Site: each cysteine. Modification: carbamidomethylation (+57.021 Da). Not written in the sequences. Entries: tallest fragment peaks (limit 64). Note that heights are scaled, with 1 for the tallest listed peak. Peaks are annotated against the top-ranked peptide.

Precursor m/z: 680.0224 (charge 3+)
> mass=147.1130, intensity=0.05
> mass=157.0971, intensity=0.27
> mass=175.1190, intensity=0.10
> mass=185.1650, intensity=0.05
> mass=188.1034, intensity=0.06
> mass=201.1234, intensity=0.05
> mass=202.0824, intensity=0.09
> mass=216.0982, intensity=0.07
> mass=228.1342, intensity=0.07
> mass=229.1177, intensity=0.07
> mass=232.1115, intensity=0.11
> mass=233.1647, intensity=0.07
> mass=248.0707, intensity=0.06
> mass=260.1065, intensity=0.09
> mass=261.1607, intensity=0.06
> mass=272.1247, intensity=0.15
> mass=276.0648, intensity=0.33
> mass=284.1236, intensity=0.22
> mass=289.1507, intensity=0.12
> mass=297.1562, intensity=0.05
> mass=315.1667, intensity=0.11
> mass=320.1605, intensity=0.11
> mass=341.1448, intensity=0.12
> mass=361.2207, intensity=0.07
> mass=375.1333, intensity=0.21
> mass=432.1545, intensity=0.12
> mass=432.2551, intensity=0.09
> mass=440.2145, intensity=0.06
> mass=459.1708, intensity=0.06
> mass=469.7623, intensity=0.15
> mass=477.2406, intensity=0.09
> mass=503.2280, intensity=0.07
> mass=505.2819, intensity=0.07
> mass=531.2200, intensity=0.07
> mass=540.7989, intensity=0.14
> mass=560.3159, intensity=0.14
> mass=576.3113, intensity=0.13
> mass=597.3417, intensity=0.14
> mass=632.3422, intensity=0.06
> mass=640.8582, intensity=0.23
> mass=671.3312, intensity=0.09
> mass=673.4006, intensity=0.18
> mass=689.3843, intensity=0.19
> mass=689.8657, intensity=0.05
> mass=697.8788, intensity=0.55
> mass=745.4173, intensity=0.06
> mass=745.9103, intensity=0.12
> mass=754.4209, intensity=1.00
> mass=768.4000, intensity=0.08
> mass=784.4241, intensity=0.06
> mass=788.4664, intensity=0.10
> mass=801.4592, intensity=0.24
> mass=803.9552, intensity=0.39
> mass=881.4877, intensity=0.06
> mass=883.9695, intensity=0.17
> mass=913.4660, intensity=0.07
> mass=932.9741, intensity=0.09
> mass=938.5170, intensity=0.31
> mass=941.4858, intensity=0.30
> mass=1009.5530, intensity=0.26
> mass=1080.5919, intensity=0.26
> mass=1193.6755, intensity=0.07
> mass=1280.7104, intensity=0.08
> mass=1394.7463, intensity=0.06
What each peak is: {"y1+": 175.1190, "y3+": 361.2207, "y4+": 432.2551, "y5+": 560.3159, "y6+": 673.4006, "y7+": 801.4592, "y8+": 938.5170, "y8++": 469.7623, "y9+": 1009.5530, "y9++": 505.2819, "y10+": 1080.5919, "y10++": 540.7989, "y11+": 1193.6755, "y11++": 597.3417, "y12+": 1280.7104, "y12++": 640.8582, "y13+": 1394.7463, "y13++": 697.8788, "y14++": 754.4209, "y15++": 803.9552, "y16++": 883.9695, "y17++": 941.4858, "b2+": 157.0971, "b3+": 272.1247, "b4+": 432.1545, "b5+": 531.2200, "y7-NH3+": 784.4241, "y12-NH3++": 632.3422, "y14-H2O++": 745.4173, "y14-NH3++": 745.9103, "y17-NH3++": 932.9741, "a5+": 503.2280, "internal SL": 201.1234, "internal NS": 202.0824, "internal LN": 228.1342, "internal CV-CO": 232.1115, "internal DC-CO": 248.0707, "internal CV": 260.1065, "internal DC": 276.0648, "internal LNS-H2O": 297.1562, "internal LNS": 315.1667, "internal VDC": 375.1333}
Sequence: GVDCVLNSLAAHQLQASVR [almost certain, 99%]
Calculated monoisotopic mass: 2037.0426 Da
Bonds covered: 16 of 18
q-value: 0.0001
Protein: Fatty acid synthase (PSYICH_LOCUS15116, A0A9P0DBQ1)
Protein's organism: Psylliodes chrysocephalus
Measured neutral mass: 2037.045 Da
Order not shown by the fragments: G1-V2, S17-V18

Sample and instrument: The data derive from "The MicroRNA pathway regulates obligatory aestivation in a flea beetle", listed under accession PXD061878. The sample originates from Psylliodes chrysocephalus. The peptides result from digestion with trypsin. The fragmentation method was HCD, and the measurements were made on Q Exactive.